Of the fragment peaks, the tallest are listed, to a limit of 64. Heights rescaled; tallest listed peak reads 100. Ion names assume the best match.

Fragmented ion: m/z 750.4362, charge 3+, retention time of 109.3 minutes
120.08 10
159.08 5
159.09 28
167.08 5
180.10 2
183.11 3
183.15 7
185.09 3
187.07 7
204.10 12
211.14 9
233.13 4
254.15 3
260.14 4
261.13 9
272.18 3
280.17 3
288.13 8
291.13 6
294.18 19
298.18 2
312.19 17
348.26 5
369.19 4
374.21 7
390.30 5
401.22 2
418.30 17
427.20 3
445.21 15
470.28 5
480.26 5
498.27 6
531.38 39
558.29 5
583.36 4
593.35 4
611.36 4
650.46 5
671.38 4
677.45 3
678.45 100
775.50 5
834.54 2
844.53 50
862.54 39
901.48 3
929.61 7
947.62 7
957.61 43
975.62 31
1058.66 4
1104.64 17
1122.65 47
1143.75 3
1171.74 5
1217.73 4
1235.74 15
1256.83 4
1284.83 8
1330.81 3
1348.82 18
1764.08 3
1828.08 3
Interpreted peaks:
204.10 y2
291.13 y3
901.48 y8
418.30 b1
531.38 b2
678.45 b3
775.50 b4
862.54 b5
975.62 b6
1122.65 b7
1235.74 b8
1348.82 b9
187.07 y2-NH3
844.53 b5-H2O
957.61 b6-H2O
1058.66 b7-CH4SO
1104.64 b7-H2O
1171.74 b8-CH4SO
1217.73 b8-H2O
1284.83 b9-CH4SO
1330.81 b9-H2O
1828.08 b13-H2O
390.30 a1
650.46 a3
834.54 a5
947.62 a6
159.08 SA internal
167.08 PS-H2O internal
183.15 LP-CO internal
185.09 PS internal
211.14 LP internal
233.13 IM[Oxidation]-CO internal
260.14 TW-CO internal
261.13 IM[Oxidation] internal
280.17 PSI-H2O internal
288.13 TW internal
294.18 PLT-H2O internal
298.18 PSI internal
312.19 PLT internal
374.21 IM[Oxidation]L internal
401.22 LTW internal
445.21 PSIM[Oxidation] internal
498.27 PLTW internal
558.29 PSIM[Oxidation]L internal
611.36 PLTWL internal
671.38 PSIM[Oxidation]LL internal
120.08 imm(F)
159.09 imm(W)
Match: [TMTpro]-IIFPSIM[Oxidation]LLPLTWLSAN
Probability correct: 0.99
Mods: a TMTpro tag on the N-terminus and oxidation on M7
Precursor neutral mass: 2248.287 Da
Termini: one end was not made by the enzyme
Stretches of unproven order: P10-L14, A16-N17

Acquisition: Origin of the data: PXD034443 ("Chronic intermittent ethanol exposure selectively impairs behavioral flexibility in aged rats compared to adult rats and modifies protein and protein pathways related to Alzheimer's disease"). Organism(s): Rattus norvegicus. Recorded for this sample: material: hippocampus; time: aged (70 weeks old at start); tmt mix: ethanol gavage and water gavage rats; fraction: 13. Enzyme used for proteolysis: trypsin. Spectrometer: Q Exactive HF.